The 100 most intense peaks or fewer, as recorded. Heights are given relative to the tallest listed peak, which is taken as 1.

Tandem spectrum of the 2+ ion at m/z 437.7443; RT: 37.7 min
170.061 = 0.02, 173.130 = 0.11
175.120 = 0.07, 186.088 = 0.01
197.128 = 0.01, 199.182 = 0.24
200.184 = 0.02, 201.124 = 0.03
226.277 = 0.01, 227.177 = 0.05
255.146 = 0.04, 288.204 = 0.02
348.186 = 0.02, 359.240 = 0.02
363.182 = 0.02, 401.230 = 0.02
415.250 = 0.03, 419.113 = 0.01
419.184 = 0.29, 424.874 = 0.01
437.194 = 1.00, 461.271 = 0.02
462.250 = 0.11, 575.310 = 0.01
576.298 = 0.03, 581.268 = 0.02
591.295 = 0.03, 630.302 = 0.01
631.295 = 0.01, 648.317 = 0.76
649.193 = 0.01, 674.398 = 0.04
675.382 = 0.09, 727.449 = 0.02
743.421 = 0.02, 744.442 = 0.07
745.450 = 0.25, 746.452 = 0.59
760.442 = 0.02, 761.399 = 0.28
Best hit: ILGEVGMR (firm, 99%)
Mods: none; Chemical formula: C37H67N11O11S; Calculated mass: 873.4742 Da; Mass error: -0.2 ppm; Source protein: Peroxidasin homolog (PXDN, Q92626); Protein's organism: Homo sapiens; Order not shown by the fragments: G6-M7
Peak annotations:
ion	m/z
y1	175.120
y3	363.182
y4	462.250
y5	591.295
y6	648.317
y7	761.399
b2	227.177
y6-H2O	630.302
y6-NH3	631.295
a2	199.182
a2 13C	200.184

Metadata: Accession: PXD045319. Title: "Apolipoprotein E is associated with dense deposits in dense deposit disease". Sample species: Homo sapiens. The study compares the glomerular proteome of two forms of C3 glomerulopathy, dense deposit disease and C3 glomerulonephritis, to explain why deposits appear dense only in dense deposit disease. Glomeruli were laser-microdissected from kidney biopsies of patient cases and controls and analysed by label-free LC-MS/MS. The sample: material: laser-microdissected glomeruli (FFPE kidney biopsy); clinical group: dense deposit disease. Proteins were cut into peptides with trypsin.